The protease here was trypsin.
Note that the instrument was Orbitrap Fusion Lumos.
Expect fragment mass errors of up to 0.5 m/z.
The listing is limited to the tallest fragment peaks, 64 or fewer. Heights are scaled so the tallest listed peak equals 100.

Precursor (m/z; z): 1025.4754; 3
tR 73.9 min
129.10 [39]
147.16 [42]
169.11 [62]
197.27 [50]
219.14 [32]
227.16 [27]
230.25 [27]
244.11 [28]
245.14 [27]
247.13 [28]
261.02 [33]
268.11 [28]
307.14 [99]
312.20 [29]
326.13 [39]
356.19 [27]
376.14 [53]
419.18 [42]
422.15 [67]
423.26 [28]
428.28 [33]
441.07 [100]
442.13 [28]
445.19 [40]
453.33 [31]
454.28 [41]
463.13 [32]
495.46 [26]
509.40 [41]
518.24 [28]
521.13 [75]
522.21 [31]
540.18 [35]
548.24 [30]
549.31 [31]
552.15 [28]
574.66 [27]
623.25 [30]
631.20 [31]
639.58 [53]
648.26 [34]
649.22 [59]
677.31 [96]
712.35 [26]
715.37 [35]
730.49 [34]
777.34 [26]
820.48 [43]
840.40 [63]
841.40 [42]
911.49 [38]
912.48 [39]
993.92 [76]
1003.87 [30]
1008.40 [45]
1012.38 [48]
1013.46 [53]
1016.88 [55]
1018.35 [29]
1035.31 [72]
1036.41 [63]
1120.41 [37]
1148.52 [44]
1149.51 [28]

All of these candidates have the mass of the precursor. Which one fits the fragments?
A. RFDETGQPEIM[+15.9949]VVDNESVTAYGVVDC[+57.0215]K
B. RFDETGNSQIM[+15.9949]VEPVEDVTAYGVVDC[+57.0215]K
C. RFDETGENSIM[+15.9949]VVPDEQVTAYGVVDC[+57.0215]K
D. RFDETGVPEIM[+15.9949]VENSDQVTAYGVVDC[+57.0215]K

Candidate B.

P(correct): 99%
Assignments:
y1: 147.16
y2: 307.14
y3: 422.15
y4: 521.13
y6: 677.31
y7: 840.40
y8: 911.49
y9: 1012.38
b3: 419.18
b4: 548.24
b5: 649.22
b7: 820.48
b8 2+: 454.28
b9 2+: 518.24
b10: 1148.52
b10 2+: 574.66
b11 2+: 648.26
b9-NH3: 1018.35
a1 or y1-H2O: 129.10
y4 13C: 522.21
y7 13C: 841.40
b10 13C: 1149.51